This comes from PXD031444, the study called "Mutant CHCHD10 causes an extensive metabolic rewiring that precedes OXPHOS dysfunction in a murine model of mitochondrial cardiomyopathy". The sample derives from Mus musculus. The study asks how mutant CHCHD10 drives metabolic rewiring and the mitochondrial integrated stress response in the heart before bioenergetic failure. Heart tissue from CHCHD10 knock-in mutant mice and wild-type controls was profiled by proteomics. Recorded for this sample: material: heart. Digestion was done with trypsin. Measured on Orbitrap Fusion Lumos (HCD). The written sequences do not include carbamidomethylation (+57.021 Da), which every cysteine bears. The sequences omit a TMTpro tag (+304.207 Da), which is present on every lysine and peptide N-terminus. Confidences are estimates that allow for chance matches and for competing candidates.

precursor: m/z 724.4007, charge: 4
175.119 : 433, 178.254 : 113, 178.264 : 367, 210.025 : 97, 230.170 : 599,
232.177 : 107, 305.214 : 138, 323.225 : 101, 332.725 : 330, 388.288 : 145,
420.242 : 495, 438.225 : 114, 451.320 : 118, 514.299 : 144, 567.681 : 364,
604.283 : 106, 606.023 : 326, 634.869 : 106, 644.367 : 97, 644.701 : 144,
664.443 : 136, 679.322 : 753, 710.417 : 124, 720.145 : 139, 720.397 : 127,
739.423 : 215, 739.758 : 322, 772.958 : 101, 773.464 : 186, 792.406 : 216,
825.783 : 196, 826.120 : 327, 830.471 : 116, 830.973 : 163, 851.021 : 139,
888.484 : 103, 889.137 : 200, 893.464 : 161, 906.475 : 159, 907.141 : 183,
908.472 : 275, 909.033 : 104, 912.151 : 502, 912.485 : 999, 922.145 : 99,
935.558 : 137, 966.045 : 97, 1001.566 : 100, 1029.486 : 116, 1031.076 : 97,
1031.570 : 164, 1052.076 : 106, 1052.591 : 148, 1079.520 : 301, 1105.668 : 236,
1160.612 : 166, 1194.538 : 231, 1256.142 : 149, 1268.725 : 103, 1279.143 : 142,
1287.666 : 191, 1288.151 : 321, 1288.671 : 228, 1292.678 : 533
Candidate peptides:
1. DGSDITAN(+0.98)DKYGLAAEGKR [good, 95%]
Modified residues: deamidation on N8; Molecular formula: C106[13C]21H207N27[15N]6O42; Calculated monoisotopic mass: 2893.5603 Da; Share of listed intensity explained: 44%; Observed mass: 2893.574 Da; Order taken from the database: G2-D4, G12-L13, A14-E16, G17-K18
What each peak is:
m/z 679.322: b4
m/z 420.242: b1
m/z 175.119: y1
m/z 567.681: y10^3
m/z 332.725: y3^2
m/z 826.120: y18^3 13C
m/z 606.023: y11^3
m/z 739.758: y15^3 13C
m/z 1079.520: b8
m/z 1105.668: y8
m/z 1194.538: b9
m/z 792.406: b5
m/z 739.423: y15^3
m/z 825.783: y18^3
m/z 644.701: y12^3 13C
m/z 720.145: p-NH3^4
m/z 851.021: y10^2
m/z 305.214: whole tag
m/z 935.558: y6
m/z 664.443: y3
m/z 720.397: p-NH3^4 13C
m/z 634.869: y9^2
m/z 1268.725: y9
m/z 1001.566: y13^2
m/z 644.367: y12^3
m/z 966.045: y12^2